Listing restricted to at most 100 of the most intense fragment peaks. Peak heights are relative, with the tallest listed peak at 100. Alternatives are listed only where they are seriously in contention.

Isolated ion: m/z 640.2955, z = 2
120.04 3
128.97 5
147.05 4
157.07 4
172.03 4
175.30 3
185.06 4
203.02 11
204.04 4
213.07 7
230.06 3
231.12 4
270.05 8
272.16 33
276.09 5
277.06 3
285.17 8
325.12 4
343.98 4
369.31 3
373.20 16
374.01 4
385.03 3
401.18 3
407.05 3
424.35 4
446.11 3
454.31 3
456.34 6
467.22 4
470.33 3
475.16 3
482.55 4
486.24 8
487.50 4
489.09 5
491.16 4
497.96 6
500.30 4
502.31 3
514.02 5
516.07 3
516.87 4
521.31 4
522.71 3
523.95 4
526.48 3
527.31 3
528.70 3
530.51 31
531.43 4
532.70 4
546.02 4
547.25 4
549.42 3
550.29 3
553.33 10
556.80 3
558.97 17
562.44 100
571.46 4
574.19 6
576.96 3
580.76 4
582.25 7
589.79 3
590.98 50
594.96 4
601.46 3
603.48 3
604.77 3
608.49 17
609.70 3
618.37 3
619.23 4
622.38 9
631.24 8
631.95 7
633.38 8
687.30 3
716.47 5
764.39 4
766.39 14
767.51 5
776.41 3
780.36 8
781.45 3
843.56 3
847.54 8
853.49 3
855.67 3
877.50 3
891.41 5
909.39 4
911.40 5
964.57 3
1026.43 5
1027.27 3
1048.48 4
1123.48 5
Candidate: VGPDMM[Oxidation]M[Oxidation]LTPR
Certainty: 0.60
Could also be: VGPDM[Oxidation]MM[Oxidation]LTPR [0.35]
Protein: cellulase (Ccel_1207, B8I0I9)
Position in protein: 523-533
Neutral mass: 1278.576 Da
Matched peaks (best match): y2 at 272.16, y3 at 373.20, y3 M+1 at 374.01, y4 at 486.24, b5 at 500.30, y9-H2O 2+ at 553.33, y9 2+ at 562.44, y10 2+ at 590.98, precursor-H2O 2+ at 631.24, y5 at 633.38, y6 at 780.36, y6 M+1 at 781.45, y7 at 911.40, y8 at 1026.43, y8 M+1 at 1027.27, y9 at 1123.48

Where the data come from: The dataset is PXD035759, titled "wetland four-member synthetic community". Cell pellets lysed in SDS/DTT buffer at 60 °C, TCA/acetone precipitation, filter-aided sample preparation with Trypsin/LysC digestion; 2D-LC-MS/MS, label-free, on an Orbitrap instrument. Sample details: organism: Ruminiclostridium cellulolyticum + Desulfovibrio vulgaris + Methanospirillum hungatei + Methanosaeta concilii; strain: H10 + Hildenborough + JF-1 + GP6; material: cells (quad-culture cell pellet); medium: modified VM medium with 10 g/L cellulose. Digested with trypsin. Instrument used: LTQ Orbitrap Elite. Fragmentation used: HCD. Fragments were measured at unit resolution, so match them within 0.5 m/z.